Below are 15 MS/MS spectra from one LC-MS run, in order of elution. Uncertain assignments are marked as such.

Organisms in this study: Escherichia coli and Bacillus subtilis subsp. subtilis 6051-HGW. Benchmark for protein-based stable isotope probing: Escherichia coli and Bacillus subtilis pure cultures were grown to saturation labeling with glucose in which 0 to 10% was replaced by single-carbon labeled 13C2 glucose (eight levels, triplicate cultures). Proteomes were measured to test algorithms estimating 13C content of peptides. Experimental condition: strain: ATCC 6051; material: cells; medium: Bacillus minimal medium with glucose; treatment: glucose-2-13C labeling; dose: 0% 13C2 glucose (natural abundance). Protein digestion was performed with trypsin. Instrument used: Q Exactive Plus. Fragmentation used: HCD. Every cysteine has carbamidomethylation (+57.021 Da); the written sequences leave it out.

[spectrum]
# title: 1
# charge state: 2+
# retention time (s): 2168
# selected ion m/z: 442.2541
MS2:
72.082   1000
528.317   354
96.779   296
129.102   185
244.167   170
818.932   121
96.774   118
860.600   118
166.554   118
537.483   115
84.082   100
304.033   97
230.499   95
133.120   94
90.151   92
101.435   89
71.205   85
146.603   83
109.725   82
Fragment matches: 72.082: immonium V; 84.082: immonium K-NH3; 129.102: y1-H2O; 244.167: y2; 528.317: y5
Call: AGVQAVNPK [0.90]
PTMs: none
Mass error: +1.5 ppm
Matched intensity: 53%
Taxon: Bacillus subtilis
Neutral mass: 882.494 Da

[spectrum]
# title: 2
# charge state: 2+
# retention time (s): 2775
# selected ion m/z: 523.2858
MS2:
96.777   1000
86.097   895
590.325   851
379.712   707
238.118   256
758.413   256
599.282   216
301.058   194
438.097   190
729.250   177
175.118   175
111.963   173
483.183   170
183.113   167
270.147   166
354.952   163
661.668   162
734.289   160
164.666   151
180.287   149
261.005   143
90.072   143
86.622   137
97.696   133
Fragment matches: 86.097: immonium L/I; 175.118: y1; 183.113: b2-H2O; 270.147: b3-H2O; 379.712: y7 2+; 590.325: y5; 758.413: y7
Call: LSSPATLNSR [0.60]
Neutral mass: 1044.557 Da

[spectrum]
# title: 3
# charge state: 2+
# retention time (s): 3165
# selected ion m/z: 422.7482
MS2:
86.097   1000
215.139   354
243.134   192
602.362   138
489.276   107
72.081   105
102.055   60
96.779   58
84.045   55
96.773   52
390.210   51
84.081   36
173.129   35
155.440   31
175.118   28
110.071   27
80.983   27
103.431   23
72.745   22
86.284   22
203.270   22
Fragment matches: 72.081: immonium V; 84.045: immonium E-H2O; 86.097: immonium L/I; 102.055: immonium E; 175.118: y1; 215.139: a2; 243.134: b2; 390.210: y3; 489.276: y4; 602.362: y5
Call: LELVNTR [0.70]
Neutral mass: 843.482 Da

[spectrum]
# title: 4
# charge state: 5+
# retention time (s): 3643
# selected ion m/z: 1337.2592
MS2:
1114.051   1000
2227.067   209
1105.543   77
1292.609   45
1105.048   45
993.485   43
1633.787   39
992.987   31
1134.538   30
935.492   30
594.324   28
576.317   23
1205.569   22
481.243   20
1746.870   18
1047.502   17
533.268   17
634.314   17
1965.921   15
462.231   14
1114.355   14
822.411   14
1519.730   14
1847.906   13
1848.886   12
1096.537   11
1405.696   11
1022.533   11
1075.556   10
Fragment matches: none made
Call: none found
Neutral mass: 6681.260 Da

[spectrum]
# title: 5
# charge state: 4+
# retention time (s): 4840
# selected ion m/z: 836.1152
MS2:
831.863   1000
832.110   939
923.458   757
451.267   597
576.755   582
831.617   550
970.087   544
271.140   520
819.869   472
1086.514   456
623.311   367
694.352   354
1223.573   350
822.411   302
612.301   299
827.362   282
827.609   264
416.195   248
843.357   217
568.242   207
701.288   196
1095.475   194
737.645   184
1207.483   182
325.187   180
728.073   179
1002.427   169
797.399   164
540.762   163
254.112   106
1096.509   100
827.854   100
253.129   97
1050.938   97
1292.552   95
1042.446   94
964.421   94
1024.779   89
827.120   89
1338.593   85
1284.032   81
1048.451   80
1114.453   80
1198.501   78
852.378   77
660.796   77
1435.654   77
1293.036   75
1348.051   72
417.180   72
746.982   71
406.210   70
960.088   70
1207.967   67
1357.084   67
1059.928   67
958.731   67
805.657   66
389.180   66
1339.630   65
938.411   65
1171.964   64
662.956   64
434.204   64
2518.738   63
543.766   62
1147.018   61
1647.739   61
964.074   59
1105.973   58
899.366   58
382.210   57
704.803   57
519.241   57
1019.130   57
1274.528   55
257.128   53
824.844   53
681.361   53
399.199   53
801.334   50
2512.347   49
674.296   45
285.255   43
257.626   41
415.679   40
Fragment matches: none made
Call: no confident match
Neutral mass: 3340.432 Da

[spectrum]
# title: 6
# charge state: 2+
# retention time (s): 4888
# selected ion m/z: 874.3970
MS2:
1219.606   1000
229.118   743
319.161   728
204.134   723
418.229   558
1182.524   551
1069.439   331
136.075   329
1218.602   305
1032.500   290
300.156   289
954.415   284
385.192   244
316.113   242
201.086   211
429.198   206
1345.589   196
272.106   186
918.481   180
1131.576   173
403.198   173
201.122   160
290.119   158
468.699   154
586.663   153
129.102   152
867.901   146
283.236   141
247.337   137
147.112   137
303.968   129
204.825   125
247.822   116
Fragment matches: 129.102: y1-H2O; 136.075: immonium Y; 147.112: y1; 204.134: y2; 272.106: b3-H2O; 290.119: b3; 385.192: b4-H2O; 403.198: b4; 954.415: y9; 1069.439: y10; 1182.524: y11; 1345.589: y12
Call: GMTLYLDGDSNDYVGK [0.90]
PTMs: none
Mass error: +1.4 ppm
Matched intensity: 36%
Taxon: Bacillus subtilis
Neutral mass: 1746.779 Da

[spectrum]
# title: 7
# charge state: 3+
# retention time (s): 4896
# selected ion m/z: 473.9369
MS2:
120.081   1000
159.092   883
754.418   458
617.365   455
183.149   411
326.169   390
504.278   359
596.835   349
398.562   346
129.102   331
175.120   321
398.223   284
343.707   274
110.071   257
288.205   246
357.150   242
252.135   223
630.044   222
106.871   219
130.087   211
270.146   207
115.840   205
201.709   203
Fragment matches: 110.071: immonium H; 175.120: y1; 326.169: internal-PID; 504.278: y4; 596.835: y10 2+; 617.365: y5; 754.418: y6
Call: AGVPIDIHLTLDR [0.90]
PTMs: none
Mass error: +0.5 ppm
Matched intensity: 32%
Taxon: Bacillus subtilis
Neutral mass: 1418.789 Da

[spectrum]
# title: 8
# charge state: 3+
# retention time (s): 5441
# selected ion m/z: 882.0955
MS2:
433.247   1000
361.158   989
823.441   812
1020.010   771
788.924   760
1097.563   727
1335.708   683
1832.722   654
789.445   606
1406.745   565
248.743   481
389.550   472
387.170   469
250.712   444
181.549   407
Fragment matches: 788.924: y14 2+; 823.441: y6; 1097.563: y20 2+; 1335.708: y11; 1406.745: y12
Call: EGTYSDTSNIGIAGLENVYEDKLR [0.60]
Neutral mass: 2643.265 Da

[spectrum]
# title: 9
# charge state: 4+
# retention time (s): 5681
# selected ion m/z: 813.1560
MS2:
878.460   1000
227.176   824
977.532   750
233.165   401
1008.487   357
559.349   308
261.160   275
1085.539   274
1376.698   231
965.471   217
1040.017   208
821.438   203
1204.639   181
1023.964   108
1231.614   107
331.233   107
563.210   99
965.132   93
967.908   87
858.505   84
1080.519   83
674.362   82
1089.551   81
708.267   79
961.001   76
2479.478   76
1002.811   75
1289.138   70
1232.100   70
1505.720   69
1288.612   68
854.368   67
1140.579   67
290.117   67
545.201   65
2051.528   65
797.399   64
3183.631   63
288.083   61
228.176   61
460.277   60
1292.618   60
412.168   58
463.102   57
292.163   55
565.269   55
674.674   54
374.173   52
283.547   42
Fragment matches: 227.176: b2; 290.117: internal-MGT; 292.163: internal-YK; 331.233: y3; 460.277: y4; 559.349: y5; 674.362: b7; 821.438: y7; 878.460: y8; 977.532: y9; 1008.487: y27 3+; 1080.519: b10; 1085.539: y19 2+; 1140.579: y20-H2O 2+; 1204.639: y11; 1288.612: b23 2+; 1376.698: y13; 1505.720: y14
Call: LIMGTSADYKPFEYKEGDNIVGFDVELAK [0.90]
PTMs: none
Mass error: -0.1 ppm
Matched intensity: 61%
Taxon: Bacillus subtilis
Neutral mass: 3248.595 Da

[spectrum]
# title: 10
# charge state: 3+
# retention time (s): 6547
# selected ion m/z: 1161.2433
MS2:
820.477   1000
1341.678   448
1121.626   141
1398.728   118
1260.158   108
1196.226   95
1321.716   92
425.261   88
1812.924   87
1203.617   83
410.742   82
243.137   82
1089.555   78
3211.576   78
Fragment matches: 243.137: b2; 410.742: y7 2+; 425.261: y3; 820.477: y7; 1089.555: y19 2+; 1121.626: y10; 1203.617: y21 2+; 1260.158: y22 2+; 1321.716: y12; 1341.678: y23 2+
Call: IEADEELYLIDVREDEEVAEGMIPQAVHIR [0.90]
PTMs: none
Mass error: -0.1 ppm
Matched intensity: 85%
Taxon: Bacillus subtilis
Neutral mass: 3480.708 Da

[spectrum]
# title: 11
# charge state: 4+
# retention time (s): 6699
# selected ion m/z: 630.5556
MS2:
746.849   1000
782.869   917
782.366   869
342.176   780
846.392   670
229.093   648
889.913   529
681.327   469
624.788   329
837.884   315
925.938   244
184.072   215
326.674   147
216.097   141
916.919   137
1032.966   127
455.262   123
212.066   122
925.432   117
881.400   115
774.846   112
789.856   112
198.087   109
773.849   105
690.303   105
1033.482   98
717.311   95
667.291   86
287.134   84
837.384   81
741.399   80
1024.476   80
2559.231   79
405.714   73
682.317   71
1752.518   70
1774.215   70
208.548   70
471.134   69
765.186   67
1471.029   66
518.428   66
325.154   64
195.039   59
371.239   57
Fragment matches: none made
Call: unknown
Neutral mass: 2518.193 Da

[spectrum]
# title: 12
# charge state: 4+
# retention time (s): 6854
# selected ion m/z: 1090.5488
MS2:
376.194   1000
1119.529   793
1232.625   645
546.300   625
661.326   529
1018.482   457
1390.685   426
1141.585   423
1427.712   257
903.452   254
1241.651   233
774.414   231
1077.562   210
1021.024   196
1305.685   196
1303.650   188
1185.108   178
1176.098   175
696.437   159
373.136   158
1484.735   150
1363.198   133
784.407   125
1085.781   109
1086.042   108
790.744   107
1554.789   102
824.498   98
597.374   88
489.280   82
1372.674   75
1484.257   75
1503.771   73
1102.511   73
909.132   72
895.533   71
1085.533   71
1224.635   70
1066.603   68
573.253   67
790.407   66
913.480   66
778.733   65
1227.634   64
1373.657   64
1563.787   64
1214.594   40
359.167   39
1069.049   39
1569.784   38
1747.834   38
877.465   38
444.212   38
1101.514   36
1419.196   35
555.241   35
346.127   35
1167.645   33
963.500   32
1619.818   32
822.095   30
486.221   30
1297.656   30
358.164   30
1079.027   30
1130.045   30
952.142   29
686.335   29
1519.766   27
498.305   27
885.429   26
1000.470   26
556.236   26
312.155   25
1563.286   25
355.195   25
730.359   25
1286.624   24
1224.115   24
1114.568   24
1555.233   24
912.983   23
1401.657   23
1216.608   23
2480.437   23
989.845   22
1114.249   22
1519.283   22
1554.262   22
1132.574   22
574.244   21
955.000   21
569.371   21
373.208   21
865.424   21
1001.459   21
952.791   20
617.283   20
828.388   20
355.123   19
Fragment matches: none made
Call: not identified
Neutral mass: 4358.166 Da

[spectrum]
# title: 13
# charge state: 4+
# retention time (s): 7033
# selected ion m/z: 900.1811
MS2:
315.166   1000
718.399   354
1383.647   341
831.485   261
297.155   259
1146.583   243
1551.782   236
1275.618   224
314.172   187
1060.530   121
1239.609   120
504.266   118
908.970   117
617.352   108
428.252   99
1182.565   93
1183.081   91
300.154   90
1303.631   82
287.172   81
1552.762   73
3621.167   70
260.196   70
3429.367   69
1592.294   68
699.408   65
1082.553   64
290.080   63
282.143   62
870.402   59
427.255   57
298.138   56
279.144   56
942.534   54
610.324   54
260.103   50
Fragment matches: none made
Call: unassigned
Neutral mass: 3596.695 Da

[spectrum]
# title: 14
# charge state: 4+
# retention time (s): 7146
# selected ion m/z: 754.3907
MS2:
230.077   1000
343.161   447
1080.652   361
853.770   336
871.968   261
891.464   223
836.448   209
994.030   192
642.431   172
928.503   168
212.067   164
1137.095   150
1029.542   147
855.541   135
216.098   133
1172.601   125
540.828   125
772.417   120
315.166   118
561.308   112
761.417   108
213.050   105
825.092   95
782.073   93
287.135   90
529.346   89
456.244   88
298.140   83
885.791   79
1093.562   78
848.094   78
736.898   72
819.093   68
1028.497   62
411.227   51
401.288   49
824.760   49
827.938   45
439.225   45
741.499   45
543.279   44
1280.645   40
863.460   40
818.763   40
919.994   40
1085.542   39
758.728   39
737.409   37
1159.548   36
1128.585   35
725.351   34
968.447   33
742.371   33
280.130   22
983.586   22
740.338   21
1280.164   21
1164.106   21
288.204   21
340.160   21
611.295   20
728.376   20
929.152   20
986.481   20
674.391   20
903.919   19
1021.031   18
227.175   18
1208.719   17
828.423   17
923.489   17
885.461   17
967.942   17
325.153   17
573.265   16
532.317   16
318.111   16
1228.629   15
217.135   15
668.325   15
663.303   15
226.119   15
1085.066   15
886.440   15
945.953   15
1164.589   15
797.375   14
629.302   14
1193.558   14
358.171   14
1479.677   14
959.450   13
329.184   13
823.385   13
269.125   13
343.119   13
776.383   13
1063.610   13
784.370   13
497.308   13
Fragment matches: none made
Call: unassigned
Neutral mass: 3013.534 Da

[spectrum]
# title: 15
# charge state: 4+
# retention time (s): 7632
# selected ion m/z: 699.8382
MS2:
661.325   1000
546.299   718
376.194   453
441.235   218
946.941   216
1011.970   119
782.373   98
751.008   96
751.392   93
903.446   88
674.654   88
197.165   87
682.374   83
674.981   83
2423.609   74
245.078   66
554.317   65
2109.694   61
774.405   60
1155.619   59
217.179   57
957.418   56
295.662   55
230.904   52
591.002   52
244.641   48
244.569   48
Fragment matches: none made
Call: no reliable match
Neutral mass: 2795.324 Da